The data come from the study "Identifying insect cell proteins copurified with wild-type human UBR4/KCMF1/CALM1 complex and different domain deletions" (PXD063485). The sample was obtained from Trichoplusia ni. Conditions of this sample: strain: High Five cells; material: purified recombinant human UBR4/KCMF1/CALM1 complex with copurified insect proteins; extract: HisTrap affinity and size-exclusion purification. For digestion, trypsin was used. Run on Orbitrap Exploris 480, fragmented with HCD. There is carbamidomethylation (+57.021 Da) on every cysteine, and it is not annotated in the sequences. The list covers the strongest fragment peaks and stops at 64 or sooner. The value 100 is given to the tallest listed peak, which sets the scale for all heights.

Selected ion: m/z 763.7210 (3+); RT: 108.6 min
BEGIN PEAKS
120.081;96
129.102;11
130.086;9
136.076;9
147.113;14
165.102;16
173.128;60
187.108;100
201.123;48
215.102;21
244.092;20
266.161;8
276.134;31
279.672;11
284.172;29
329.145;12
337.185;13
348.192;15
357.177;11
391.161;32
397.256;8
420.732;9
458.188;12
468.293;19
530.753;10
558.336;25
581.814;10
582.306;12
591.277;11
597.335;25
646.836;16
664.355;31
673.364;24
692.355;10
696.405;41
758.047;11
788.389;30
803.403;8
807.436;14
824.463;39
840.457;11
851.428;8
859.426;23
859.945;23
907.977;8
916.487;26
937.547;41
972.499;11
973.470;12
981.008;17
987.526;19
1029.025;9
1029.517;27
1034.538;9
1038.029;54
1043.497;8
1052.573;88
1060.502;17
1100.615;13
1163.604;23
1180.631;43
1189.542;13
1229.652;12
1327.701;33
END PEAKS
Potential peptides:
- DVNELLRFIESNADN[Deamidated]GRTPK: very strong
Modifications: deamidation on N15
Calculated monoisotopic mass: 2288.1397 Da
Error: +0.6 ppm
Intensity explained: 51%
Bonds covered: 15 of 19
Neutral mass: 2288.141 Da
Stretches of unproven order: D1-V2, G16-P19
Fragment annotation: 147.11 y(1), 558.34 y(5), 279.67 y(5)++, 673.36 y(6), 337.19 y(6)++, 788.39 y(7), 859.43 y(8), 973.47 y(9), 1060.50 y(10), 530.75 y(10)++, 1189.54 y(11), 803.40 y(14)++, 859.95 y(15)++, 916.49 y(16)++, 981.01 y(17)++, 1038.03 y(18)++, 692.36 y(18)+++, 215.10 b(2), 329.15 b(3), 458.19 b(4), 840.46 b(7), 420.73 b(7)++, 987.53 b(8), 1100.62 b(9), 1229.65 b(10), 129.10 y(1)-H2O, 130.09 y(1)-NH3, 851.43 y(15)-NH3++, 907.98 y(16)-NH3++, 972.50 y(17)-NH3++, 1029.03 y(18)-H2O++, 1029.52 y(18)-NH3++, 187.11 a(2), 758.05 precursor-NH3+++, 244.09 int NE, 357.18 int NEL, 120.08 F immonium